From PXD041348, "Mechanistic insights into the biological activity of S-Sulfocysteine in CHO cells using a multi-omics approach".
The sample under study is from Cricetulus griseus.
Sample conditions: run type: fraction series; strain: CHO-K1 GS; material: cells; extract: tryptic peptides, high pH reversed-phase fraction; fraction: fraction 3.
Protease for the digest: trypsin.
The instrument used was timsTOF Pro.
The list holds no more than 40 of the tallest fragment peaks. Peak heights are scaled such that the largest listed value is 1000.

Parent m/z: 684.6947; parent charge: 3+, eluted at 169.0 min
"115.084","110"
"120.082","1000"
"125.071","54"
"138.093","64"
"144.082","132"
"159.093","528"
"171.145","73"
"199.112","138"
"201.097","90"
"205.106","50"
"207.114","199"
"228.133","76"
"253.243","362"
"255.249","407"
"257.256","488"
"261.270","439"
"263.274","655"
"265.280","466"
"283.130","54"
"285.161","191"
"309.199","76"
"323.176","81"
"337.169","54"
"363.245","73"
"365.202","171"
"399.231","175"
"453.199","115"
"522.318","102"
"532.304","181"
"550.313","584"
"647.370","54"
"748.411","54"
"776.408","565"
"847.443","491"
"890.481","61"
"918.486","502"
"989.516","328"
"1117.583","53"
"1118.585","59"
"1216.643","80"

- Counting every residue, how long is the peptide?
  Its length is 17 residues.

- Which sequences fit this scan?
  [TMTpro]-GSTPEAAAQVVQWVSFA (0.99)

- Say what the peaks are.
  immonium F 120.082, immonium W 159.093, internal-QV 228.133, a3 522.318, b3-18 532.304, b3 550.313, b4 647.370, a5 748.411, b5 776.408, b6 847.443, a7 890.481, b7 918.486, b8 989.516, b9 1117.583, b9 iso1 1118.585, b10 1216.643

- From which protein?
  Elongation factor 1-gamma (H671_2g6225, A0A061IDP4), residues 310 to 326 (shared; other genes: 4).

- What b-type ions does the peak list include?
  b3, b4, b5, b6, b7, b8, b9 and b10.

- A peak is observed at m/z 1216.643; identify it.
  At m/z 1216.643 the ion is b10, which denotes the first 10 residues (GSTPEAAAQV), charge 1+.

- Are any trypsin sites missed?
  None were missed.